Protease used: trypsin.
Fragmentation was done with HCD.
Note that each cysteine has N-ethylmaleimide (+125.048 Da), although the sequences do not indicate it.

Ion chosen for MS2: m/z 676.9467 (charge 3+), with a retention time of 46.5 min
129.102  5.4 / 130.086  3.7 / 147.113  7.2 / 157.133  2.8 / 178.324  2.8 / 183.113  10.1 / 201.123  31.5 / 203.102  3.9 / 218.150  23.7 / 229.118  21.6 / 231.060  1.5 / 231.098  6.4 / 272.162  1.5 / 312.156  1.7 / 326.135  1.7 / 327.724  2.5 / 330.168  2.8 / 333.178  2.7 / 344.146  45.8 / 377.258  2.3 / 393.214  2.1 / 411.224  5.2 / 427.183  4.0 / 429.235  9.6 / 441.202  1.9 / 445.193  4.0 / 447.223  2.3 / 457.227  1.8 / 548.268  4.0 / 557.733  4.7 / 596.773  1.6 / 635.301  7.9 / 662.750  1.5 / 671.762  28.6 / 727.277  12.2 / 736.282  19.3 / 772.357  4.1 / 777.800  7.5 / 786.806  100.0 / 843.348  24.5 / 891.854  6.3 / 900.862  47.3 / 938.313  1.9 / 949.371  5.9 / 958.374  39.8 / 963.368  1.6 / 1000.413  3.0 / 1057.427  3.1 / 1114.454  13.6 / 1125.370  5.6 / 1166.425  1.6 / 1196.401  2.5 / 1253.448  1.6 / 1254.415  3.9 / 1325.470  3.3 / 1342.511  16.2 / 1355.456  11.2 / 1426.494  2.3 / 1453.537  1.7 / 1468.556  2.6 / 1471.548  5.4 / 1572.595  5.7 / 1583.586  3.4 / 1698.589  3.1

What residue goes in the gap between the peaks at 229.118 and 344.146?
Taking the difference yields 115.028, in agreement with aspartate (D), residue mass 115.027.

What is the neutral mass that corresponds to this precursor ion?
Subtract 1.00728 from the m/z and multiply the result by 3: 2027.818 Da.

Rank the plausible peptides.
LDDITECGGCHSTNDAK (very high)

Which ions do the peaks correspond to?
  147.113 y1
  218.150 y2
  333.178 y3
  447.223 y4
  548.268 y5
  635.301 y6
  772.357 y7
  1000.413 y8
  1057.427 y9
  1114.454 y10
  557.733 y10^2
  1342.511 y11
  671.762 y11^2
  1471.548 y12
  736.282 y12^2
  1572.595 y13
  786.806 y13^2
  843.348 y14^2
  900.862 y15^2
  958.374 y16^2
  229.118 b2
  344.146 b3
  457.227 b4
  129.102 y1-18
  130.086 y1-17
  662.750 y11-18^2
  1453.537 y12-18
  727.277 y12-18^2
  777.800 y13-18^2
  891.854 y15-18^2
  949.371 y16-18^2
  326.135 b3-18
  201.123 a2
  429.235 a4
  203.102 internal-TE-28
  231.060 internal-DD
  231.098 internal-TE
  312.156 internal-DIT-18
  330.168 internal-DIT
  445.193 internal-DDIT

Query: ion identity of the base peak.
The annotation at m/z 786.806 is y13^2, which stands for the last 13 residues (TECGGCHSTNDAK), charge 2+.